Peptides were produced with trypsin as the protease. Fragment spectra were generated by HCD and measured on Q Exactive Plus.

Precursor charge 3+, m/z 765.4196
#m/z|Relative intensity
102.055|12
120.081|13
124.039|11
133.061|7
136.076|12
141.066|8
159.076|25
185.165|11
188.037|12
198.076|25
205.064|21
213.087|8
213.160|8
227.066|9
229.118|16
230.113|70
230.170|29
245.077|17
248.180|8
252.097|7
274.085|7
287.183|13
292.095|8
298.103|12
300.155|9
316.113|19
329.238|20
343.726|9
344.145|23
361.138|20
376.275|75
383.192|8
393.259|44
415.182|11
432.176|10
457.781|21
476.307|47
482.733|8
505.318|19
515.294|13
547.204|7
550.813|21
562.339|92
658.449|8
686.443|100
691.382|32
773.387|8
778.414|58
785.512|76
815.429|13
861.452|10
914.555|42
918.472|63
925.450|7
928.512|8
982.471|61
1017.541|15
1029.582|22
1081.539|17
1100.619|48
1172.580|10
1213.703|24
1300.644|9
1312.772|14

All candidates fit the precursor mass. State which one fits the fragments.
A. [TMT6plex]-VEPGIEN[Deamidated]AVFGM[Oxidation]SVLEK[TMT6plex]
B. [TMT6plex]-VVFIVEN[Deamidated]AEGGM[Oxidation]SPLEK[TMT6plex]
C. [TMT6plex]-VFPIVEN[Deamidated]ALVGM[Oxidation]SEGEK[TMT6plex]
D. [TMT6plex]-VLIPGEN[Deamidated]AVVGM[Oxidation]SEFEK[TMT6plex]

C, that is, [TMT6plex]-VFPIVEN[Deamidated]ALVGM[Oxidation]SEGEK[TMT6plex]. Matched b and y ions by option: 3 for A, 3 for B, 18 for C and 3 for D.

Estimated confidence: 99%
Marked peaks:
- 686.443: b4
- 562.339: y3
- 785.512: b5
- 376.275: y1
- 918.472: y7-CH4SO
- 982.471: y7
- 778.414: y5
- 1100.619: b8
- 476.307: b2
- 914.555: b6
- 691.382: y4
- 230.170: cleaved tag
- 1213.703: b9
- 344.145: int(VEN[Deamidated])
- 1029.582: b7
- 205.064: int(GM[Oxidation])
- 329.238: b1
- 505.318: y2
- 316.113: int(EN[Deamidated]A)
- 245.077: int(EN[Deamidated])
- 1081.539: y8
- 229.118: int(VE)
- 1017.541: y8-CH4SO
- 1312.772: b10
- 120.081: F immonium
- 102.055: E immonium
- 298.103: int(EN[Deamidated]A-H2O)
- 185.165: int(IV-CO)
- 415.182: int(VEN[Deamidated]A)
- 861.452: y14++
- 300.155: int(N[Deamidated]AL)
- 227.066: int(EN[Deamidated]-H2O)
- 658.449: a4
- 292.095: int(GM[Oxidation]S)
- 482.733: y7-H2O++
- 213.160: int(IV)
- 925.450: y6
- 274.085: int(GM[Oxidation]S-H2O)